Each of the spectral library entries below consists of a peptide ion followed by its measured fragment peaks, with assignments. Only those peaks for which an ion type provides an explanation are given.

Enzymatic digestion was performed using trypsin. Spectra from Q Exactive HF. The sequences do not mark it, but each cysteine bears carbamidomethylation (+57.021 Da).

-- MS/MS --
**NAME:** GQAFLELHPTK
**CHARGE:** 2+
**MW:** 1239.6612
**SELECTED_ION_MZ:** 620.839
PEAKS
86.097 42 = L/I immonium,
101.071 7 = Q immonium,
110.072 35 = H immonium,
120.081 55 = F immonium,
129.102 47 = y1-H2O+,
130.087 12 = y1-NH3+,
147.113 25 = y1+,
158.092 7 = a2+,
169.061 33 = b2-NH3+,
186.087 100 = b2+,
191.118 11 = int AF-CO,
219.113 8 = int AF,
235.120 12 = int HP,
240.097 7 = b3-NH3+,
248.160 11 = y2+,
257.125 46 = b3+,
345.213 57 = y3+,
380.194 13 = int ELH,
404.192 4 = b4+,
464.263 12 = y4-H2O+,
482.275 15 = y4+,
493.276 10 = int LELH,
595.359 12 = y5+,
724.396 25 = y6+,
837.483 34 = y7+,
984.557 16 = y8+,
1055.584 21 = y9+
How sure: near certain, 99%

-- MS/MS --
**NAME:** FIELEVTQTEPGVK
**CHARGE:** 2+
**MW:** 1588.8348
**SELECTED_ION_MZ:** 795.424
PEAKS
120.081 65 = F immonium,
129.102 25 = y1-H2O+,
130.087 14 = y1-NH3+,
147.113 22 = y1+,
155.082 3 = int PG,
201.124 13 = int VT,
215.140 18 = int IE-CO,
225.123 8 = int IE-H2O,
229.118 7 = int EV,
233.165 89 = a2+,
243.133 21 = int IE,
254.149 9 = int PGV,
261.159 51 = b2+,
354.167 8 = int ELE-H2O,
372.180 11 = int ELE,
390.203 41 = b3+,
400.256 100 = y4+,
511.286 10 = y5-H2O+,
529.297 11 = y5+,
630.343 13 = y6+,
741.378 8 = y7-NH3+,
758.404 13 = y7+,
859.454 43 = y8+,
958.521 31 = y9+,
1087.559 32 = y10+,
1200.649 16 = y11+,
1311.672 4 = y12-H2O+,
1329.699 20 = y12+
How sure: near certain, 99%

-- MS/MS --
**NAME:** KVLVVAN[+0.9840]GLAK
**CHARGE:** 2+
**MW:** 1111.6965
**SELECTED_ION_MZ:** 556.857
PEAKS
84.081 64 = K-NH3 immonium,
86.097 57 = L/I immonium,
101.107 9 = a1+,
129.102 100 = y1-H2O+,
130.087 11 = y1-NH3+,
147.113 18 = y1+,
200.139 6 = y2-H2O+,
200.176 5 = a2+,
201.124 9 = y2-NH3+,
210.158 5 = b2-H2O+,
211.144 10 = b2-NH3+,
218.149 7 = y2+,
228.171 6 = b2+,
323.243 5 = b3-H2O+,
341.254 5 = b3+,
388.256 17 = y4+,
503.283 12 = y5+,
574.318 15 = y6+,
673.389 21 = y7+,
772.455 16 = y8+,
885.538 23 = y9+,
984.599 6 = y10+
How sure: near certain, 99%

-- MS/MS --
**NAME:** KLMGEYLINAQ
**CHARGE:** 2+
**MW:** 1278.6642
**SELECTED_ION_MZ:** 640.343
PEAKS
101.071 23 = Q immonium,
102.055 31 = E immonium,
104.053 29 = M immonium,
129.066 7 = y1-H2O+,
130.049 43 = y1-NH3+,
136.075 91 = Y immonium,
147.076 100 = y1+,
201.087 15 = y2-NH3+,
218.114 45 = y2+,
315.129 8 = y3-NH3+,
332.158 15 = y3+,
722.350 23 = b6+,
807.442 14 = a7+,
835.434 50 = b7+,
948.518 20 = b8+,
1062.552 7 = b9+
How sure: near certain, 99%